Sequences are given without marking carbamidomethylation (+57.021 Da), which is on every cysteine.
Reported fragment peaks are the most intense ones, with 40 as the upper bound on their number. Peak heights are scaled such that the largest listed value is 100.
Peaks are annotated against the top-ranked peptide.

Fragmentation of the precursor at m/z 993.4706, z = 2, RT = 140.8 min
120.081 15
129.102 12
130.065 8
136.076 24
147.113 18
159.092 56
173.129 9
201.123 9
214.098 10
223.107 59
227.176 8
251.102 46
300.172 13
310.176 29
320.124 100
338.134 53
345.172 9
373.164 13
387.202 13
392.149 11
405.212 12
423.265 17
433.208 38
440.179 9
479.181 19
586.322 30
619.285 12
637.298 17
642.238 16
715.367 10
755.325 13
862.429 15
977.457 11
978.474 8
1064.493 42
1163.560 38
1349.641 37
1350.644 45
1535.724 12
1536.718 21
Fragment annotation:
- 147.113: y1 +K
- 310.176: y2 +Y
- 423.265: y3 +L
- 586.322: y4 +Y
- 715.367: y5 +E
- 862.429: y6 +F
- 977.457: y7 +D
- 1064.493: y8 +S
- 1163.560: y9 +V
- 1349.641: y10 +W
- 1535.724: y11 +W
- 251.102: b2 +SY
- 338.134: b3 +S
- 637.298: b5 +LW
- 129.102: y1-H2O
- 320.124: b3-H2O
- 433.208: b4-H2O
- 619.285: b5-H2O
- 223.107: a2
- 173.129: int. SL-CO
- 201.123: int. SL
- 300.172: int. LW
- 345.172: int. WW-CO
- 373.164: int. WW
- 387.202: int. SLW
- 440.179: int. FEY
- 479.181: int. SDFE
- 120.081: imm. F
- 136.076: imm. Y
- 159.092: imm. W
- 1350.644: y10 iso1
- 1536.718: y11 iso1
Peptide call: SYSLWWVSDFEYLYK
How sure: 99%
Modifications: none; Error: +1.0 ppm; Share of listed intensity explained: 91%; Bonds covered: 13 of 14; Species: Mus musculus; Neutral mass: 1984.927 Da

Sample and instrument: The sample was sourced from Mus musculus. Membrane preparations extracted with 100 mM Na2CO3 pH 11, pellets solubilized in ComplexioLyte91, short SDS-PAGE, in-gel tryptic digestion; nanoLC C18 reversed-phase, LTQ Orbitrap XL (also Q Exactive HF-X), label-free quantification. Sample conditions: genotype: wild type; material: intestine; extract: integral membrane fraction (carbonate-extracted); time: adult. Digestion enzyme: trypsin.